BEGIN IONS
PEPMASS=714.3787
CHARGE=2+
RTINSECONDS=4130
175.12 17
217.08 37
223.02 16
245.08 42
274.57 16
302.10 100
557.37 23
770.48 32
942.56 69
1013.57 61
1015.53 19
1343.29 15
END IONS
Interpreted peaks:
y1	175.12
y7	770.48
y10	1013.57
b2	245.08
b3	302.10
a2	217.08
Peptide call: DEGLAGDNVGVLLR
Assignment confidence: fairly confident, 90%
Elemental formula: C60H102N18O22 | Error: +0.9 ppm | Explained intensity: 65% | Protein match: Elongation factor Tu (tuf, Q04N79) | Residues: 271-284 | Organism: Streptococcus pneumoniae | Neutral mass: 1426.743 Da

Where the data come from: Species in the dataset: Streptococcus pneumoniae TIGR4 and Streptococcus pneumoniae D39. Digestion: trypsin. The measurements used Q Exactive HF as the mass spectrometer and HCD for fragmentation.